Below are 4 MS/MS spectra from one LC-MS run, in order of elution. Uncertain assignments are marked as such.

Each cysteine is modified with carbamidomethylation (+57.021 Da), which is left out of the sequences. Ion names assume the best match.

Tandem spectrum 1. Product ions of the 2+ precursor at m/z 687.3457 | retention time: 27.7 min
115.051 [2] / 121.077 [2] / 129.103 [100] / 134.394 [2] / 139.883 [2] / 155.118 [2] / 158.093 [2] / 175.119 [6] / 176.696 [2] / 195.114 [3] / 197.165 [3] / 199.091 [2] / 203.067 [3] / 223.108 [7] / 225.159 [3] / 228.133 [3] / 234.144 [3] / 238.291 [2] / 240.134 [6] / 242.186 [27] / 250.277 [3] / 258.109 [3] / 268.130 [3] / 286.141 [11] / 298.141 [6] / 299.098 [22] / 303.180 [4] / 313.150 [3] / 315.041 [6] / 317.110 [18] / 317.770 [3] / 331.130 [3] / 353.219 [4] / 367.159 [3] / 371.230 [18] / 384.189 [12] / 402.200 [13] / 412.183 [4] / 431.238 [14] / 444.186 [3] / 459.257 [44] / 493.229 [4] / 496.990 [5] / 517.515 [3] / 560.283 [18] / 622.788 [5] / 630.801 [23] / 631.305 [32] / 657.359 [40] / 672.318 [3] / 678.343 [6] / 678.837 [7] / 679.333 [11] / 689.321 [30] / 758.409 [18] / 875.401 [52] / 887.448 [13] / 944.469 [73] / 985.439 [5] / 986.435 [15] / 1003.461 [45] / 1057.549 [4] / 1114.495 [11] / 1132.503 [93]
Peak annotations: 175.119 = y1; 303.180 = y2; 431.238 = y3; 560.283 = y4; 689.321 = y5; 875.401 = y6; 1003.461 = y7; 1132.503 = y8; 630.801 = y9^2; 242.186 = b2; 371.230 = b3; 158.093 = y1-NH3; 985.439 = y7-H2O; 986.435 = y7-NH3; 493.229 = y7-H2O^2; 1114.495 = y8-H2O; 225.159 = b2-NH3; 353.219 = b3-H2O; 678.343 = prec-H2O^2; 678.837 = prec-NH3^2; 258.109 = EQ internal; 444.186 = EQW internal; 631.305 = y9^2 iso1; 679.333 = prec-NH3^2 iso1
Proposed peptide: LKEQWEEQQR
How sure: 0.99
Formula: C59H92N18O20

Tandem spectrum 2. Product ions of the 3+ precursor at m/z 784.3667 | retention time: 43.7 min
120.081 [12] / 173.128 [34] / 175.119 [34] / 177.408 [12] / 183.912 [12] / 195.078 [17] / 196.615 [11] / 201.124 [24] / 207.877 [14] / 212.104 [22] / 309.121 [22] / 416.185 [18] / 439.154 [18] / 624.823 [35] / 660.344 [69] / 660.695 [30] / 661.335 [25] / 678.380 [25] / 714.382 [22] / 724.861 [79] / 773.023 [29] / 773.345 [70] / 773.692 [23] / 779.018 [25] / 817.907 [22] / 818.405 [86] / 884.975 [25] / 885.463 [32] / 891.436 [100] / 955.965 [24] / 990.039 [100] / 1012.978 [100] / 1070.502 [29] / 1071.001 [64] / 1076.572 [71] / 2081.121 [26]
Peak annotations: 175.119 = y1; 624.823 = y10^2; 660.344 = y11^2; 724.861 = y12^2; 817.907 = y13^2; 891.436 = y14^2; 955.965 = y15^2; 1012.978 = y16^2; 212.104 = b2; 195.078 = b2-NH3; 309.121 = b3-NH3; 120.081 = immonium F; 818.405 = y13^2 iso1
Proposed peptide: NPNNEFWEANRDIYLSPDR picked at isotope +1
How sure: 0.60
Close rivals: NPN[Deamidated]NEFWEANRDIYLSPDR [0.30]
The 1 Da shift has two readings: isotope or deamidation.

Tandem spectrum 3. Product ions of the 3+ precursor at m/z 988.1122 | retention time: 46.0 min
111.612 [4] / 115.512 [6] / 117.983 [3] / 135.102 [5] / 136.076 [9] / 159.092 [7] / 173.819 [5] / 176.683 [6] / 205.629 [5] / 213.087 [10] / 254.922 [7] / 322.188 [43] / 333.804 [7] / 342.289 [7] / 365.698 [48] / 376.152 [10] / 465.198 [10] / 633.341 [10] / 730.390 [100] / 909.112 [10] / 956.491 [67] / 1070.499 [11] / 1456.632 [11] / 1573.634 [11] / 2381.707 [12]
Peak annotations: 322.188 = y2; 633.341 = y5; 730.390 = y6; 365.698 = y6^2; 956.491 = y8; 376.152 = b3; 159.092 = immonium W
Proposed peptide: M[Oxidation]LDQAENDLENSTTWQNPEPPVDFR
How sure: 0.60
Close rivals: anything else [0.40]

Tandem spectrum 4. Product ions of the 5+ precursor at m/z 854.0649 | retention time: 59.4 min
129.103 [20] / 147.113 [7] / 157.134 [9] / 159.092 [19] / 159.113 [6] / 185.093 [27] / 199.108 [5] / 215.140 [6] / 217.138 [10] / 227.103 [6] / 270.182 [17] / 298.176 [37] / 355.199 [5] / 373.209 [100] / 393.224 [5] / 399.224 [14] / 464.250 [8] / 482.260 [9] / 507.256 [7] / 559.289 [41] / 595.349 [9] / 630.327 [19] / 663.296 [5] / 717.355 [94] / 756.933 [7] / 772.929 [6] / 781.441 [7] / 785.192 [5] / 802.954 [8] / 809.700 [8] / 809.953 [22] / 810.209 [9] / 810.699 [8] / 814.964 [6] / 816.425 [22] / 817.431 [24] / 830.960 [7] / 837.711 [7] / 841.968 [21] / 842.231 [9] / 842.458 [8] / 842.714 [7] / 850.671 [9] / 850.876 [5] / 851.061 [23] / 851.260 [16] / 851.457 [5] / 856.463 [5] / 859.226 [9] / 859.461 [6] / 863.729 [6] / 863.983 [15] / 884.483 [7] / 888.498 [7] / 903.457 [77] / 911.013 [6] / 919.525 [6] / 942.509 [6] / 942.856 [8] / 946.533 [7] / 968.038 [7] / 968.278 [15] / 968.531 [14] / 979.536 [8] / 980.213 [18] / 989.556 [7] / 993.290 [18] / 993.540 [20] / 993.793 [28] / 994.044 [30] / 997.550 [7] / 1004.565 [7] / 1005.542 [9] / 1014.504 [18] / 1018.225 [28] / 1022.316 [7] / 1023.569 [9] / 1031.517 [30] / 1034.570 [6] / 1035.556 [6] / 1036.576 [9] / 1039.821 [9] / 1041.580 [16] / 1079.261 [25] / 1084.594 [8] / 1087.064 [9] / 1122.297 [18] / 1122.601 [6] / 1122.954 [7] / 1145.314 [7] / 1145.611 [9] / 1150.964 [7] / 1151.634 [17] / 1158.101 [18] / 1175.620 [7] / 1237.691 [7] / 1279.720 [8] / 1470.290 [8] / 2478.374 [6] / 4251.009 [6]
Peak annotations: 147.113 = y1; 373.209 = y3; 559.289 = y4; 630.327 = y5; 717.355 = y6; 816.425 = y7; 903.457 = y8; 1031.517 = y9; 185.093 = b2; 298.176 = b3; 399.224 = b4; 856.463 = b21^3; 1041.580 = b26^3; 1079.261 = b27^3; 1150.964 = b29^3; 129.103 = y1-H2O; 355.199 = y3-H2O; 507.256 = y9-H2O^2; 482.260 = b5-H2O; 595.349 = b6-H2O; 270.182 = a3; 199.108 = PE-CO internal; 215.140 = LT internal; 227.103 = PE internal; 159.092 = immonium W
Proposed peptide: [Acetyl]-AALTTLFKYIDENQDRYIKKLAKWVAIQSVSAWPEK
How sure: 0.90
Formula: C199H309N49O55

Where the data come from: Origin (species): Homo sapiens. The protein sample was treated with trypsin for digestion. The peptide ions were fragmented by HCD.